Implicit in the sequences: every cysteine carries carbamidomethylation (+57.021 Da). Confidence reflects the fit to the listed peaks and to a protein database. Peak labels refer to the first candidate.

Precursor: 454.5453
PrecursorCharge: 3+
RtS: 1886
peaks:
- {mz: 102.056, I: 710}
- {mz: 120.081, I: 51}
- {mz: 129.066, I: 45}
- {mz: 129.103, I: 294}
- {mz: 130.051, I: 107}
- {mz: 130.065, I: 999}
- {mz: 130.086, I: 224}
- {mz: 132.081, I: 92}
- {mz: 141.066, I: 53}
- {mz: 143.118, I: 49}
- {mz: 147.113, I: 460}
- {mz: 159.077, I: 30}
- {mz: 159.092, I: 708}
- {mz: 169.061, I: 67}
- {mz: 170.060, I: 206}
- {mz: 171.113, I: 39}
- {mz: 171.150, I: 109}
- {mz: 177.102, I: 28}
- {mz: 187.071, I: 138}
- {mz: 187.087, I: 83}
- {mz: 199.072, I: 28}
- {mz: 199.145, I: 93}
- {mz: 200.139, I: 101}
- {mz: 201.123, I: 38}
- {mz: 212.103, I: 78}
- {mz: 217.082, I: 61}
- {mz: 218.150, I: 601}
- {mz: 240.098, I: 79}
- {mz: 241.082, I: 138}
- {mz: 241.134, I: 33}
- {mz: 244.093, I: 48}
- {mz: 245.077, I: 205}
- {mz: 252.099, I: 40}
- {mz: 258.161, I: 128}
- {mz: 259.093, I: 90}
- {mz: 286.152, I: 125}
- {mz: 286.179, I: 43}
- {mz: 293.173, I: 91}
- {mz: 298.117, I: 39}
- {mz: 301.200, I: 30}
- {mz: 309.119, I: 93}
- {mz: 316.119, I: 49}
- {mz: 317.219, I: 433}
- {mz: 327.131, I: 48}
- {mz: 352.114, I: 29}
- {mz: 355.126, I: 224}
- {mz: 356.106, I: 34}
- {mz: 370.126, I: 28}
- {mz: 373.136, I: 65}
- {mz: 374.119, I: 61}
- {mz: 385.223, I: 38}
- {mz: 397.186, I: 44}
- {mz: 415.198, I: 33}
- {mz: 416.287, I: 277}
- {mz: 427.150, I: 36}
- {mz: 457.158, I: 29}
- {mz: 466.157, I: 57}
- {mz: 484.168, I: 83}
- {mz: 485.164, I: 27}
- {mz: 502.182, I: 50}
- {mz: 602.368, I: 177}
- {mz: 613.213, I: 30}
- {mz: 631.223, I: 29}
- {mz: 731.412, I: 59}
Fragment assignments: 147.113 [y1+], 218.150 [y2+], 317.219 [y3+], 416.287 [y4+], 602.368 [y5+], 731.412 [y6+], 187.071 [b2+], 373.136 [b4+], 502.182 [b5+], 631.223 [b6+], 129.103 [y1-H2O+], 130.086 [y1-NH3+], 200.139 [y2-H2O+], 201.123 [y2-NH3+], 293.173 [y5-NH3++], 169.061 [b2-H2O+], 240.098 [b3-H2O+], 355.126 [b4-H2O+], 484.168 [b5-H2O+], 613.213 [b6-H2O+], 102.056 [a1+], 159.077 [a2+], 129.066 [GA internal], 143.118 [VA-CO internal], 171.113 [VA internal], 171.150 [VV-CO internal], 199.145 [VV internal], 217.082 [DE-CO internal], 241.082 [EE-H2O internal], 244.093 [GAD internal], 245.077 [DE internal], 259.093 [EE internal], 374.119 [DEE internal], 385.223 [WVV internal], 397.186 [EWV-H2O internal], 415.198 [EWV internal], 159.092 [imm. W]
Peptide call: EGADEEEWVVAK (confidence 99%)
Mods: none; Mass error: -0.4 ppm; Bond coverage: 9 of 11; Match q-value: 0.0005; Protein: EH domain-containing protein 4 (EHD4, Q9H223); Location: 435-446; Organism: Homo sapiens; Order not fixed by the main ion series: E1-G2, A3-D4

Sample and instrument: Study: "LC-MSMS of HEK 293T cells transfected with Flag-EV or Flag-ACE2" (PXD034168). The sample analysed here came from Homo sapiens. Anti-FLAG M2 immunoprecipitation from transfected HEK293T lysates, SDS-PAGE, whole-lane excision, in-gel trypsin digestion; Easy-nLC 1000 nanoLC coupled to Q Exactive, searched with Proteome Discoverer 1.4. Experimental condition: strain: HEK293T; material: cell lysate; genotype: Flag empty vector; treatment: bait: none (Flag empty vector control); extract: anti-FLAG M2 immunoprecipitation, whole gel lane. Digested with trypsin. Note that the data were acquired on Q Exactive HF with HCD fragmentation.